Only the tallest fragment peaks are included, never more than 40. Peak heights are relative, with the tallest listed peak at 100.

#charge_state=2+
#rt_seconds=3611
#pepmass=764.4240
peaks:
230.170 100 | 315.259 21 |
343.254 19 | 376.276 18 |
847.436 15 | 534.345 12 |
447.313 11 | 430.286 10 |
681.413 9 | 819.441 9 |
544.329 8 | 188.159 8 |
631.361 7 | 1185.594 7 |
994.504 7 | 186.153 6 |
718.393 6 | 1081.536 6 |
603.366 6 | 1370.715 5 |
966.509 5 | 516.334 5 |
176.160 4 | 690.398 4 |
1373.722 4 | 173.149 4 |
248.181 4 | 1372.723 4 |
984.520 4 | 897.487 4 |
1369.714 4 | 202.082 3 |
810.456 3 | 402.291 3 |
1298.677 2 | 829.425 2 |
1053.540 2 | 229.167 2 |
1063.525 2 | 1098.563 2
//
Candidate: [TMT6plex]-ISNSSEFSAK[TMT6plex] (high)
Monoisotopic mass: 1526.8346 Da
Precursor error: -0.8 ppm
Backbone bonds with an ion: 9 of 9
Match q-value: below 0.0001
From protein: Pleckstrin and Sec7 domain containing 3 (Psd3, Q8C0E9)
Protein's organism: Mus musculus
Residues whose order the peaks leave open: none
Assigned peaks:
int. SN: 202.08
intact tag: 230.17
a1: 315.26
b1: 343.25
y1: 376.28
a2: 402.29
b2: 430.29
y2: 447.31
a3: 516.33
y3: 534.35
b3: 544.33
a4: 603.37
b4: 631.36
y4: 681.41
a5: 690.40
b5: 718.39
y5: 810.46
a6: 819.44
b6-H2O: 829.43
b6: 847.44
y6: 897.49
y7-H2O: 966.51
y7: 984.52
b7: 994.50
a8: 1053.54
b8-H2O: 1063.53
b8: 1081.54
y8: 1098.56
y9: 1185.59

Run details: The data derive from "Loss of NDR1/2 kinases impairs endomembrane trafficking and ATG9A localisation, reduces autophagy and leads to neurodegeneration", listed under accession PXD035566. The sample was obtained from Mus musculus. Protein cleavage by trypsin. Instrument used: Orbitrap Eclipse. Fragmentation used: HCD.